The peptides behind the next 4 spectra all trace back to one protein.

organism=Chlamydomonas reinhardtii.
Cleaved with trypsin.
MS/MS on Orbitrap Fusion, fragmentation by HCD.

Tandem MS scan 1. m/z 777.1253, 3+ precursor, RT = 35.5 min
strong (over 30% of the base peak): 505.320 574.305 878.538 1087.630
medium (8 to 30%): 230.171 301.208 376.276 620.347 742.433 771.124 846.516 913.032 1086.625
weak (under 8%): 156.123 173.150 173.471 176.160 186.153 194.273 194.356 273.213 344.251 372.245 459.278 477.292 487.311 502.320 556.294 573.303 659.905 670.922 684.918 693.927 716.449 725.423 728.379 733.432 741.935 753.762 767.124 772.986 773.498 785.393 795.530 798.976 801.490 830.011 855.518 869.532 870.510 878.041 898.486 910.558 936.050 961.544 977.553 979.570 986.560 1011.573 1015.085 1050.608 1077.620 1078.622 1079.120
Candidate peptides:
#1 (tmt)-AASDPGGLLK(tmt)DLLDEK(tmt) - secure
Peak annotations:
y1: 376.276
y2: 505.320
y3: 620.347
y4: 733.432
y5: 846.516
y6: 961.544
y7++: 659.905
y8++: 716.449
y9++: 772.986
y11++: 830.011
y12++: 878.538
y13++: 936.050
y14++: 979.570
y15++: 1015.085
b1: 301.208
b2: 372.245
b3: 459.278
b4: 574.305
b6: 728.379
b8: 898.486
b9: 1011.573
b10++: 684.918
b11++: 742.433
b12++: 798.976
b13++: 855.518
b14++: 913.032
b15++: 977.553
y2-H2O: 487.311
y12-H2O++: 869.532
b4-H2O: 556.294
a1: 273.213
a2: 344.251
parent-H2O+++: 771.124
int. PGGLLK(tmt): 795.530
cleaved tag: 230.171

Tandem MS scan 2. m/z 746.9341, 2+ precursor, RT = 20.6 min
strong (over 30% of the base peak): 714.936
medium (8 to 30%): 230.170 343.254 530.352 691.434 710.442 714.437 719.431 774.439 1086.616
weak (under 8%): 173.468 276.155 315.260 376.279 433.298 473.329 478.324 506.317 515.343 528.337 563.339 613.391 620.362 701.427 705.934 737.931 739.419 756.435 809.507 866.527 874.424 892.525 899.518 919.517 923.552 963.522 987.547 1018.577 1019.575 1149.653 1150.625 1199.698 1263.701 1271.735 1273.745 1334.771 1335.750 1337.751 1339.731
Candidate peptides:
#1 (tmt)-IYGGVPM(ox)PGK(tmt) - secure
Peak annotations:
y1: 376.279
y2: 433.298
y3: 530.352
y5: 774.439
y8: 987.547
y9: 1150.625
b1: 343.254
b2: 506.317
b3: 563.339
b4: 620.362
b5: 719.431
b7: 963.522
y4-CH4SO: 613.391
y5-CH4SO: 710.442
y6-CH4SO: 809.507
y7-CH4SO: 866.527
y8-CH4SO: 923.552
y9-CH4SO: 1086.616
b5-H2O: 701.427
b7-CH4SO: 899.518
a1: 315.260
a2: 478.324
a5: 691.434
parent-CH4SO++: 714.936
parent-H2O++: 737.931
cleaved tag: 230.170

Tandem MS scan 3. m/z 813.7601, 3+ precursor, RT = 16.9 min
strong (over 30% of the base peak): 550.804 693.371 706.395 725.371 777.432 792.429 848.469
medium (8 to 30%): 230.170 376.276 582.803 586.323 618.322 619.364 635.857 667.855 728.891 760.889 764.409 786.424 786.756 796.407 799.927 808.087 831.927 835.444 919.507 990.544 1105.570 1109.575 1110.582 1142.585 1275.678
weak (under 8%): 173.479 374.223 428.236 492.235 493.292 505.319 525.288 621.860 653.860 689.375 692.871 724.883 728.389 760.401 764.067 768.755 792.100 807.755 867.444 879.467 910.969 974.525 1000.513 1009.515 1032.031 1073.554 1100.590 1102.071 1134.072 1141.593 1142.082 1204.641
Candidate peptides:
#1 (tmt)-M(ox)DK(tmt)AEDAVDAAAASNEK(tmt) - secure
Peak annotations:
y1: 376.276
y2: 505.319
y3: 619.364
y4: 706.395
y5: 777.432
y6: 848.469
y7: 919.507
y8: 990.544
y9: 1105.570
y10: 1204.641
y11: 1275.678
y15++: 974.525
y16++: 1032.031
b2: 492.235
b5++: 525.288
b6++: 582.803
b7++: 618.322
b8++: 667.855
b9++: 725.371
b10++: 760.889
b11++: 796.407
b12++: 831.927
b13++: 867.444
b14++: 910.969
y4-NH3: 689.375
y5-NH3: 760.401
b2-CH4SO: 428.236
parent-CH4SO+++: 792.429
parent-H2O+++: 807.755
parent-NH3+++: 808.087
cleaved tag: 230.170

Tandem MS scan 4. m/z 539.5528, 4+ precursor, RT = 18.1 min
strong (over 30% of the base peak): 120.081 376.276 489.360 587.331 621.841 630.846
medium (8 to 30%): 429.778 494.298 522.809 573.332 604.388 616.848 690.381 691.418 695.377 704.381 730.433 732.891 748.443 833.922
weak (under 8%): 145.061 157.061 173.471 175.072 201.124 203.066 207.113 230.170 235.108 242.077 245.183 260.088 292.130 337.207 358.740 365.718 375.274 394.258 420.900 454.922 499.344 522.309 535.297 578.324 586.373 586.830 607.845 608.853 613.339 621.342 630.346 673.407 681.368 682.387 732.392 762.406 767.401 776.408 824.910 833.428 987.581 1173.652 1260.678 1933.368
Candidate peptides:
#1 (tmt)-K(tmt)EAAEGESFGSDLK(tmt) - secure
Peak annotations:
y1: 376.276
y2: 489.360
y2++: 245.183
y3: 604.388
y4: 691.418
y5: 748.443
b2++: 358.740
b3++: 394.258
b4++: 429.778
b5: 987.581
b5++: 494.298
b6++: 522.809
b7: 1173.652
b7++: 587.331
b8: 1260.678
b8++: 630.846
b9++: 704.381
b10++: 732.891
b11++: 776.408
b12++: 833.922
y3-H2O: 586.373
y4-H2O: 673.407
y4-H2O++: 337.207
y5-H2O: 730.433
y5-H2O++: 365.718
b7-H2O++: 578.324
b8-H2O++: 621.841
b9-H2O++: 695.377
b11-H2O++: 767.401
b12-H2O++: 824.910
parent-NH3++++: 535.297
int. GS: 145.061
int. SD-CO: 175.072
int. SD: 203.066
int. SF-CO: 207.113
int. SF: 235.108
int. GSD-H2O: 242.077
int. GSD: 260.088
int. SFG: 292.130
immonium F: 120.081
cleaved tag: 230.170

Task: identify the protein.
Fungal lipase-type domain-containing protein (CHLRE_09g390615v5, A0A2K3DE56).

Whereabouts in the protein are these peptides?
KEAAEGESFGSDLK (25-38), IYGGVPMPGK (283-292), AASDPGGLLKDLLDEK (386-401), MDKAEDAVDAAAASNEK (402-418).

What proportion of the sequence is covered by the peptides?
Of 483 residues, they cover 57 (12%).